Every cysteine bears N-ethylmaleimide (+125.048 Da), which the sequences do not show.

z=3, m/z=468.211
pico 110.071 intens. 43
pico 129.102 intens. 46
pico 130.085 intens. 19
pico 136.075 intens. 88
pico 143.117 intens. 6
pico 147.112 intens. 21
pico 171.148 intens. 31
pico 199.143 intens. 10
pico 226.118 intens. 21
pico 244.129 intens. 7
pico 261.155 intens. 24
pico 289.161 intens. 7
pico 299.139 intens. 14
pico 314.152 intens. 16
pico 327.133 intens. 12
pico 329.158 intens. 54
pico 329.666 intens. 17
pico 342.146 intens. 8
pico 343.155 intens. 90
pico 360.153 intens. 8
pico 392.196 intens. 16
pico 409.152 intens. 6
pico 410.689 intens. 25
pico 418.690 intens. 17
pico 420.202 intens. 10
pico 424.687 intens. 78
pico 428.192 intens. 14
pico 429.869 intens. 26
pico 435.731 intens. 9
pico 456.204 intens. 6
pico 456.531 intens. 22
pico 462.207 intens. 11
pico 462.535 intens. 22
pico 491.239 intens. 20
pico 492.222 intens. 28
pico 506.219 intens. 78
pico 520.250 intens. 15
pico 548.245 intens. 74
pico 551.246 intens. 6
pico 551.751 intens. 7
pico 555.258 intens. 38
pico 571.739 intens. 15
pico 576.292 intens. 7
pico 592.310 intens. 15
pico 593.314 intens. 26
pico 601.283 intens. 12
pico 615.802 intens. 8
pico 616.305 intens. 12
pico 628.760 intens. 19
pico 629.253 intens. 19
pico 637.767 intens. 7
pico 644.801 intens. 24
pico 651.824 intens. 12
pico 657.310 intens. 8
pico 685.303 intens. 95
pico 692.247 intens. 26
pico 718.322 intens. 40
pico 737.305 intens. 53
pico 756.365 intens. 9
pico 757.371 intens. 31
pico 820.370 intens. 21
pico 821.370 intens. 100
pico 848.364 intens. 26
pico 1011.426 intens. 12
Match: DRFEHYYMNK 0.99
Modified residues: none
Calculated mass: 1401.6136 Da
Bond coverage: 7 of 9
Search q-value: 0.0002
Measured neutral mass: 1401.611 Da
Annotated peaks: 110.07 -> immonium H, 129.10 -> y1-H2O, 130.09 -> y1-NH3, 136.08 -> immonium Y, 147.11 -> y1, 244.13 -> y2-NH3, 261.16 -> y2, 299.14 -> internal YY-CO, 327.13 -> internal YY, 343.16 -> b5(2+), 392.20 -> y3, 409.15 -> internal YMN, 424.69 -> b6(2+), 428.19 -> y6(2+), 429.87 -> y9(3+), 462.21 -> parent-H2O(3+), 462.54 -> parent-NH3(3+), 506.22 -> b7(2+), 520.25 -> a4, 548.25 -> b4, 555.26 -> y4, 571.74 -> b8(2+), 628.76 -> b9(2+), 657.31 -> a5, 685.30 -> b5, 718.32 -> y5, 820.37 -> a6, 848.36 -> b6, 1011.43 -> b7

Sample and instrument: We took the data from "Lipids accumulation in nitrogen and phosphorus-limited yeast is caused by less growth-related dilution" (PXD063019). The study's record names Yarrowia lipolytica and Rhodotorula toruloides. Recorded for this sample: strain: IFO0880; material: cells; method: label-free data-dependent acquisition, Orbitrap Fusion Lumos. Digestion: trypsin. The fragments were produced by HCD.